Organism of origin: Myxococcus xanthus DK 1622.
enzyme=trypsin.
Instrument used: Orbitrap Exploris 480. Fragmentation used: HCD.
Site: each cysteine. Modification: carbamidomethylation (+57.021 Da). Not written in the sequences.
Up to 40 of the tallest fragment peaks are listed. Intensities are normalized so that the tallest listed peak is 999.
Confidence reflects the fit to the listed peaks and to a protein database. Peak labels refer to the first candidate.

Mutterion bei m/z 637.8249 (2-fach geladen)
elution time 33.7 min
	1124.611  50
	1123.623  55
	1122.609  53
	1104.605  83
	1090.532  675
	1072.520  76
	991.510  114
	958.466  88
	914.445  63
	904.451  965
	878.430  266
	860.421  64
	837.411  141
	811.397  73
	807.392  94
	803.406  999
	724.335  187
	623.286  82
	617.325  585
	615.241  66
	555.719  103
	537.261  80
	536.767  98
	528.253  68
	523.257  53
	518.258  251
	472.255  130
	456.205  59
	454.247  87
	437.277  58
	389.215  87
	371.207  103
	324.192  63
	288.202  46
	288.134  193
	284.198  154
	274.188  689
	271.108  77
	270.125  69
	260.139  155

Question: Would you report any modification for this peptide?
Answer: No.

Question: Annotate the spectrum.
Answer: 260.139: internal WT-28, 270.125: internal WT-18, 274.188: y2, 288.134: internal WT, 371.207: b3, 389.215: y3, 454.247: b4-18, 472.255: b4, 518.258: y4, 536.767: y8-18^2+, 537.261: y8-17^2+, 617.325: y5, 803.406: y6, 904.451: y7, 1072.520: y8-18, 1090.532: y8

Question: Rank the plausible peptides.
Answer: AIWTWVEDVR 90%

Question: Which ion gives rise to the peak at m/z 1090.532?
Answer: The ion at m/z 1090.532 is y8, corresponding to the last 8 residues (WTWVEDVR), charge 1+.

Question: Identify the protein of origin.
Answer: Phage tail protein (MXAN_4495, Q1D3V9), residues 73 to 82.